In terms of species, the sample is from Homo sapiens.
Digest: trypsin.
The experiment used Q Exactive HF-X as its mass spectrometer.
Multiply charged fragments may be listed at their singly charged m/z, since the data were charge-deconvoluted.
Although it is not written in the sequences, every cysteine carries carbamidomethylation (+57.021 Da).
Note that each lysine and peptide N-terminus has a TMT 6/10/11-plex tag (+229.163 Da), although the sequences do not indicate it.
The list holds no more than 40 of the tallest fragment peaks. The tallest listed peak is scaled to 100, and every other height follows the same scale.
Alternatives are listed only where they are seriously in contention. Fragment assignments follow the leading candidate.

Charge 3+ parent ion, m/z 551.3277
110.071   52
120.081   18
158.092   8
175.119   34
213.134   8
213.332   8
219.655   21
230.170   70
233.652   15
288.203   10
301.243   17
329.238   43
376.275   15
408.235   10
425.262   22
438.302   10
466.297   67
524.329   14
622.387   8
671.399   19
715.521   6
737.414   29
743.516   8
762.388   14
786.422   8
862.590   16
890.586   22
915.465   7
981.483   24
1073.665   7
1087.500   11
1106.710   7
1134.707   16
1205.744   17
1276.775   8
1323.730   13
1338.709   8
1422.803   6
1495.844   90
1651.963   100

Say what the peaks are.
175.12,y1 +R
762.39,y7
1323.73,y10 +GKF
329.24,b1 +V
743.52,b3 +GK
890.59,b4 +F
1134.71,b6 +PF
1205.74,b7 +A
1276.78,b8 +A
158.09,y1-NH3
301.24,a1
715.52,a3
862.59,a4
1106.71,a6
1651.96,p
120.08,imm F
230.17,tag ion

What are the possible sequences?
VGKFPFAANSR
Confidence: 0.99

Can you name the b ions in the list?
b1, b3, b4, b6, b7 and b8.

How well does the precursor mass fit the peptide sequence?
Theoretical m/z 551.3277; mass error +0.1 ppm.

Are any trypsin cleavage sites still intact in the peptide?
Yes, 1: after K3.